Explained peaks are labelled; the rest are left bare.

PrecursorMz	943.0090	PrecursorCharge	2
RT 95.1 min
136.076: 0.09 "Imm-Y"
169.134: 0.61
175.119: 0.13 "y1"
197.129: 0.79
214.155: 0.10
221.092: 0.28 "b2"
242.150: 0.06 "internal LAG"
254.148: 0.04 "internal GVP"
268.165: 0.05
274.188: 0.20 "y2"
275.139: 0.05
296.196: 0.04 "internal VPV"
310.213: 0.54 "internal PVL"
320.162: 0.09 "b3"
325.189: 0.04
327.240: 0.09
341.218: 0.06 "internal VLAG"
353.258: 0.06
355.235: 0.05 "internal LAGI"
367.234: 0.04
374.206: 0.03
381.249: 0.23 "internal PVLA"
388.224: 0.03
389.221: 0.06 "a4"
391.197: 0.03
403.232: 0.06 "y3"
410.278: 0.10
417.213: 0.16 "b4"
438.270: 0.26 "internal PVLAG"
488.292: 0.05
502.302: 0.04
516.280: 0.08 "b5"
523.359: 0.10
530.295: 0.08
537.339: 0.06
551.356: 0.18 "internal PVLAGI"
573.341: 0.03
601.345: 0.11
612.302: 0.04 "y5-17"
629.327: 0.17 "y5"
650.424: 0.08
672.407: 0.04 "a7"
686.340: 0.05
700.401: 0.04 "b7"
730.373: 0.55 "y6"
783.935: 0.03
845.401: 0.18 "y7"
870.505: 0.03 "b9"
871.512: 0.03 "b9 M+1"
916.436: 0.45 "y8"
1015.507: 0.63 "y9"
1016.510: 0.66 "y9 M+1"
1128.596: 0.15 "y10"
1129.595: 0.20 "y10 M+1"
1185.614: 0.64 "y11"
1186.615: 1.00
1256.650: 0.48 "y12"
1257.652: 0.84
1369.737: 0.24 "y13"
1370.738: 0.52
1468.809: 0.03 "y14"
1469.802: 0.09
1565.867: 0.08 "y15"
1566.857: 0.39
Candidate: YGVPVLAGIVADTPEEVR (99%)
Modifications: none
Elemental formula: C85H137N21O27
Calculated mass: 1883.9993 Da
Explained intensity: 57%
Backbone bonds with an ion: 15 of 17
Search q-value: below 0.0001
Source protein: Succinate--CoA ligase [ADP-forming] subunit beta (sucC, A0AAD3X1V0)
Observed mass: 1884.003 Da
Order not fixed by the main ion series: Y1-G2, P14-E15

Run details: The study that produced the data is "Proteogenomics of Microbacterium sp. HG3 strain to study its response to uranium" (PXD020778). Species of origin: Microbacterium sp. Sample conditions: strain: HG3. Proteins were proteolysed with trypsin. Which instrument? Q Exactive HF.